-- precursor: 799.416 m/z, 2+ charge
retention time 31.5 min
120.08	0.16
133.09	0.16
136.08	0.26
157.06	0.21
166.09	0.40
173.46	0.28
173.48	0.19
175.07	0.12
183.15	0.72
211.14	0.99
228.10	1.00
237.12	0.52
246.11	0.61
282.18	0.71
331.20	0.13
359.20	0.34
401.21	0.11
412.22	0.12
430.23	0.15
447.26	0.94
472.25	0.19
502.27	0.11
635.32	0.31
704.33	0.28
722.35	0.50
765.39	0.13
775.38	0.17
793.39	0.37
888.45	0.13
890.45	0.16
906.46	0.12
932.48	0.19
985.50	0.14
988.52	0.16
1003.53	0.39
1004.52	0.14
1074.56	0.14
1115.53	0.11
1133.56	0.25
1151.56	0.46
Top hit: SSALASK[GG]ATGYPLAF (99%)
Chemical formula: C72H112N18O23; Share of listed intensity explained: 68%; Bond coverage: 8 of 14; Protein match: Carbamoyl-phosphate synthase [ammonia], mitochondrial (Cps1, Q8C196); Species: Mus musculus; Neutral mass: 1596.817 Da; Cleavage: one end was not made by the enzyme
Peak identities: b3-H2O+ = 228.10 | int PL = 211.14 | y4+ = 447.26 | int PL-CO = 183.15 | int PLA = 282.18 | b3+ = 246.11 | y2+ = 237.12 | b11+ = 1151.56 | y1+ = 166.09 | b4+ = 359.20 | immonium Y = 136.08 | b11-H2O+ = 1133.56 | b2-H2O+ = 157.06 | int ASK[GG]A = 472.25 | immonium F = 120.08 | b10+ = 988.52 | b5+ = 430.23 | a4+ = 331.20 | b2+ = 175.07 | b5-H2O+ = 412.22 | int ASK[GG] = 401.21

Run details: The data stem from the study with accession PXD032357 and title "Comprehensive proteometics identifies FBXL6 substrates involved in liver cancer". The sample under study is from Mus musculus. Recorded for this sample: material: liver tissue; health: hepatocellular carcinoma. The peptides result from digestion with trypsin. Acquired on Orbitrap Fusion with HCD.